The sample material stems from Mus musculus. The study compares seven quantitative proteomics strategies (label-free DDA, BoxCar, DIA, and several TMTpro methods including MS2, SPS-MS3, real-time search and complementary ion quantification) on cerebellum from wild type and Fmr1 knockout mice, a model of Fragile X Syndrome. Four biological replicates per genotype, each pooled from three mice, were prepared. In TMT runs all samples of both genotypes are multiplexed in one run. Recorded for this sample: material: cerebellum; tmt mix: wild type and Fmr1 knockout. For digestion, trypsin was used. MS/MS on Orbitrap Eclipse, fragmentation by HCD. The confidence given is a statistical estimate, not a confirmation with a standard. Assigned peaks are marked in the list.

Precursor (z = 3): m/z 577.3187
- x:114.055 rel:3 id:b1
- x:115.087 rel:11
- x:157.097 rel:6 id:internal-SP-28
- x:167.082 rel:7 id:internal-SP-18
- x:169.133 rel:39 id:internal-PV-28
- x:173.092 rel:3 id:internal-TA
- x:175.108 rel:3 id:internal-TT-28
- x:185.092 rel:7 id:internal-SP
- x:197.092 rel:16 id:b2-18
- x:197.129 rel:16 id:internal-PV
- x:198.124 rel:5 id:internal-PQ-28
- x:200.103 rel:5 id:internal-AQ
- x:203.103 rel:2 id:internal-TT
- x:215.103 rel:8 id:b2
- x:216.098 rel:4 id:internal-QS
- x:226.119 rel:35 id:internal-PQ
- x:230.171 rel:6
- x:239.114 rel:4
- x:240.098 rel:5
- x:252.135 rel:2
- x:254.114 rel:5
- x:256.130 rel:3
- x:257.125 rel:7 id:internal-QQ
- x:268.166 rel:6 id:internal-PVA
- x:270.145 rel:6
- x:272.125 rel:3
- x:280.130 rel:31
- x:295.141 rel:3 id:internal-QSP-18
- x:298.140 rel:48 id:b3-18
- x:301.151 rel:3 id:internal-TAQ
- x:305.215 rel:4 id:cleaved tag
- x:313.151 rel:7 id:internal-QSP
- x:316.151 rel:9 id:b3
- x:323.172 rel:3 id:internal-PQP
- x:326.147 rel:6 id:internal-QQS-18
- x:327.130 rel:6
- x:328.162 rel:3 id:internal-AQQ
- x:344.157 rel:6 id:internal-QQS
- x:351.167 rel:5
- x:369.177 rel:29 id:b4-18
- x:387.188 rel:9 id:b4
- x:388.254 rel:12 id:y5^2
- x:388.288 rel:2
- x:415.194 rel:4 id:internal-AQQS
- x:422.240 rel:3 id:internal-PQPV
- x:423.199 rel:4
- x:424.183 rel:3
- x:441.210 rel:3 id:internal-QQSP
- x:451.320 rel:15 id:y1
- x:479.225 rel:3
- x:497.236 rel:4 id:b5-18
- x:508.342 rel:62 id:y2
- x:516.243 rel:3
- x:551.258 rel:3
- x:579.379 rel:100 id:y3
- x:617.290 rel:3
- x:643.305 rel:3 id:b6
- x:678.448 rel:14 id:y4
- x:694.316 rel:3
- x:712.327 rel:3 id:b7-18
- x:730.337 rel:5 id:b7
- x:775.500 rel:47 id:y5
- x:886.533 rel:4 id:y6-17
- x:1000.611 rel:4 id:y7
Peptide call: [Acetyl]-ATTAQQSPQPVAGK[TMTpro]
Probability: 99%
Modifications: acetylation on the N-terminus and a TMTpro tag on K14 | Theoretical neutral mass: 1728.9331 Da | Precursor mass error: +0.7 ppm | Intensity explained: 84% | Protein's organism: Mus musculus | Order not fixed by the main ion series: P8-Q9